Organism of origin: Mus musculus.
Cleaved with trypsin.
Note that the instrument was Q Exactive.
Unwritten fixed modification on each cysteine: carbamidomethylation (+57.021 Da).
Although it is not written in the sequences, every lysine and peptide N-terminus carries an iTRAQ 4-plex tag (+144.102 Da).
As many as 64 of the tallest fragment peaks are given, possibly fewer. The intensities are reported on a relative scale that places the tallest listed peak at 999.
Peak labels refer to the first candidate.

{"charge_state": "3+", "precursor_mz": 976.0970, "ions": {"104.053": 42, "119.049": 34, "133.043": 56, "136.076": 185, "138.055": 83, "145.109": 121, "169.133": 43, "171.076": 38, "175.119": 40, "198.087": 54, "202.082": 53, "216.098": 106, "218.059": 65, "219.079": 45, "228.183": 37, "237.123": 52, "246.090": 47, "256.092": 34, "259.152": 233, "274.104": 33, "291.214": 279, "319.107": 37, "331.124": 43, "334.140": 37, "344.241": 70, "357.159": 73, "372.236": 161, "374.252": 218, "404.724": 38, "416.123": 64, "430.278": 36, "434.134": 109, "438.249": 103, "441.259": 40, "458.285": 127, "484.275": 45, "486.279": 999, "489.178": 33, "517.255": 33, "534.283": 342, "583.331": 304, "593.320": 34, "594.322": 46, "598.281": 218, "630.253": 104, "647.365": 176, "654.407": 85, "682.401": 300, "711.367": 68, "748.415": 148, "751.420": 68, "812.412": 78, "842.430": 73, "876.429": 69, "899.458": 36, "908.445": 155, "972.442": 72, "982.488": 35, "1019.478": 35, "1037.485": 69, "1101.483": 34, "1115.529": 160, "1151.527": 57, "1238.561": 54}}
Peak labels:
104.053,imm. M
133.043,imm. C(cam)
136.076,imm. Y
145.109,intact tag
198.087,int NT-H2O
202.082,int SN
216.098,int NT
218.059,int CG
246.090,int MN
256.092,int GTD-H2O
259.152,b1
274.104,int GTD
291.214,y1
319.107,int CGT
331.124,int SNE
344.241,a2
357.159,int PVC
372.236,b2
374.252,y2-CH4SO
434.134,int CGTD
438.249,y2
458.285,a3
486.279,b3
534.283,y3-CH4SO
583.331,b4
598.281,y3
630.253,int PVCGTD
647.365,y4-CH4SO
654.407,a5
682.401,b5
711.367,y4
748.415,y5-CH4SO
812.412,y5
842.430,b6
899.458,b7
908.445,y6-CH4SO
972.442,y6
982.488,b8-H2O
1037.485,y7-CH4SO
1101.483,y7
1115.529,b9
1151.527,y8-CH4SO
1238.561,y9-CH4SO
Best candidate: NLNPVCGTDMNTYSNECTLCM[Oxidation]K [0.99]
PTMs: oxidation on M21; Molecular formula: C112[13C]6H192N32[15N]2O42S5; Calculated mass: 2925.2679 Da; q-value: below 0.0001; Neutral mass: 2925.269 Da; Residues the ladder does not order: T8-D9, M10-N15